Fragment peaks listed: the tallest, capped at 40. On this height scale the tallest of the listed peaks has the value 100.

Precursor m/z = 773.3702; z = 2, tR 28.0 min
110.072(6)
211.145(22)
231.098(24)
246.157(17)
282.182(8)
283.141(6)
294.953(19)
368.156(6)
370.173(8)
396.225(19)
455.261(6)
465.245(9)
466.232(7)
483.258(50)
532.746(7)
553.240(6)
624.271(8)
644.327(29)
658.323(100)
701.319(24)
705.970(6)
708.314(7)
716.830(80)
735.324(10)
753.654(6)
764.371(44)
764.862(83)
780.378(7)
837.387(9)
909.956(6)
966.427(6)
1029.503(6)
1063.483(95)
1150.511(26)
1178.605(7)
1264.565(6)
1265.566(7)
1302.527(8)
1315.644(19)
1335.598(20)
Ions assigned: y2 at 231.10, y3 at 368.16, y5 at 553.24, y6 at 624.27, y9 at 837.39, y10 at 966.43, y11 at 1063.48, y12 at 1150.51, y13 at 1264.57, y14 at 1335.60, y15^2 at 716.83, b2 at 211.15, b3 at 282.18, b4 at 396.23, b5 at 483.26, b14 at 1315.64, b14^2 at 658.32, y15-NH3^2 at 708.31, b5-H2O at 465.25, b5-NH3 at 466.23, a5 at 455.26, precursor-H2O^2 at 764.37, precursor-NH3^2 at 764.86, int. PAN at 283.14, int. PANS at 370.17, imm(H) at 110.07, y13 isotope at 1265.57
Peptide call: LPANSPEAAAAQGHPD [secure]
Mods: none | Elemental formula: C65H100N20O24 | Calculated mass: 1544.7219 Da | Precursor mass error: +2.5 ppm | Intensity explained: 82% | Precursor neutral mass: 1544.726 Da | Order taken from the database: Q12-G13, P15-D16

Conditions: Organism of origin: Homo sapiens. Ion dissociation was performed by HCD.